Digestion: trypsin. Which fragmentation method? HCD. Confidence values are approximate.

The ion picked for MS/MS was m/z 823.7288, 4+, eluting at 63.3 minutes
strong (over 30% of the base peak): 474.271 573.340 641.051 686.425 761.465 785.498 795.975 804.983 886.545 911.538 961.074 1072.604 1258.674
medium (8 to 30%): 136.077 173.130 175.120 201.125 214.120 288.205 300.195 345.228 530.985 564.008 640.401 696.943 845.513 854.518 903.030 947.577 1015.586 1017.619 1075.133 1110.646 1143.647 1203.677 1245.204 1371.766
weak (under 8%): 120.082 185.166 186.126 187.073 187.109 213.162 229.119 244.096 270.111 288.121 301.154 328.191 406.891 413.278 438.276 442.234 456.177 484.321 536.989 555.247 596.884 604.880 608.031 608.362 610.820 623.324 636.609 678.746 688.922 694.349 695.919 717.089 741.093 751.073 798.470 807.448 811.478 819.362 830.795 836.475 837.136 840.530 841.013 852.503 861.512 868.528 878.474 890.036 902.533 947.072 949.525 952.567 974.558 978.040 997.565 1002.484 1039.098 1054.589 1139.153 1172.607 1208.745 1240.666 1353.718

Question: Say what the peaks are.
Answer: 173.13 is a(2) | 175.12 is y(1) | 185.17 is internal VL-CO | 186.13 is internal VN-CO | 187.07 is internal DA | 187.11 is internal SV | 201.13 is b(2) | 213.16 is internal VL | 214.12 is internal VN | 229.12 is internal ID | 244.10 is internal DAG | 270.11 is internal GET-H2O | 288.12 is internal GET | 288.21 is y(2) | 300.20 is b(3) | 301.15 is internal SVN | 328.19 is internal VID | 345.23 is y(3) | 413.28 is b(4) | 442.23 is internal NVID | 474.27 is y(4) | 484.32 is b(5) | 536.99 is b(16)^3+ | 573.34 is y(5) | 604.88 is b(12)^2+ | 608.03 is b(18)^3+ | 608.36 is b(18)^3+ isotope | 640.40 is b(13)^2+ | 641.05 is b(19)^3+ | 678.75 is b(20)^3+ | 686.43 is y(6) | 696.94 is b(14)^2+ | 717.09 is b(21)^3+ | 761.47 is b(15)^2+ | 785.50 is y(7) | 795.98 is b(16)-H2O^2+ | 798.47 is y(31)^4+ | 804.98 is b(16)^2+ | 836.48 is b(25)^3+ | 845.51 is b(17)-H2O^2+ | 854.52 is b(17)^2+ | 868.53 is y(8)-H2O | 886.55 is y(8) | 902.53 is b(18)-H2O^2+ | 903.03 is b(18)-NH3^2+ | 911.54 is b(18)^2+ | 952.57 is b(19)-NH3^2+ | 961.07 is b(19)^2+ | 997.57 is y(9)-H2O | 1015.59 is y(9) | 1017.62 is b(20)^2+ | 1054.59 is y(10)-H2O | 1072.60 is y(10) | 1075.13 is b(21)^2+ | 1110.65 is b(22)^2+ | 1139.15 is b(23)^2+ | 1143.65 is y(11) | 1203.68 is b(24)^2+ | 1208.75 is b(12) | 1240.67 is y(12)-H2O | 1245.20 is b(25)-H2O^2+ | 1258.67 is y(12) | 1371.77 is y(13)

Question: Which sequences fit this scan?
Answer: TVVLAKRNGGVIALESVNVIDAGETVLVEGLR
Confidence in the match: firm, 99%